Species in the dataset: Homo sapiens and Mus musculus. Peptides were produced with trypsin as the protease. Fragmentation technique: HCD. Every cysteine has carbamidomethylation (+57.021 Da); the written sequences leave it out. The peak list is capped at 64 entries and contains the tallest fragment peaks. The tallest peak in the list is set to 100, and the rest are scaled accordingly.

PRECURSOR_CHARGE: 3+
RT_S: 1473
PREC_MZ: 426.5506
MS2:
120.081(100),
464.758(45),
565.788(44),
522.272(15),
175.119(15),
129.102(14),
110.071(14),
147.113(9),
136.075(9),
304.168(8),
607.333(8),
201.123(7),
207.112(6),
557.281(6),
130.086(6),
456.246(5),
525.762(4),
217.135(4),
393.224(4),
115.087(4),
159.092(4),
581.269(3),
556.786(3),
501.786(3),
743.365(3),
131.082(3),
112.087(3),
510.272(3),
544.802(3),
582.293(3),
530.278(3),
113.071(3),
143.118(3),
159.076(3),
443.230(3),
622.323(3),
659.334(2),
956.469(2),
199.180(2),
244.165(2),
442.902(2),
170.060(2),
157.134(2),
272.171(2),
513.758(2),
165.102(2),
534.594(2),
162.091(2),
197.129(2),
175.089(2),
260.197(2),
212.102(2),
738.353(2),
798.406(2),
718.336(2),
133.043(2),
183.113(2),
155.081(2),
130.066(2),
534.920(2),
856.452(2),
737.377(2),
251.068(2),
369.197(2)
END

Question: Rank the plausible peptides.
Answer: FSDLREHFAR 0.99

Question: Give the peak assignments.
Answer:
120.081 → imm(F)
464.758 → y7++
565.788 → y9++
522.272 → y8++
175.119 → y1
110.071 → imm(H)
207.112 → a2
456.246 → y7-NH3++
393.224 → y3
556.786 → y9-H2O++
112.087 → imm(R-NH3)
530.278 → y4
513.758 → y8-NH3++
798.406 → y6-NH3

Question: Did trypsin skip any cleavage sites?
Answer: After R5; 1 in total.

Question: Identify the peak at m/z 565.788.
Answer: m/z 565.788: y9++, the last 9 residues (SDLREHFAR), charge 2+.

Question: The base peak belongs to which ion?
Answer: m/z 120.081 represents imm(F), namely the immonium ion of phenylalanine.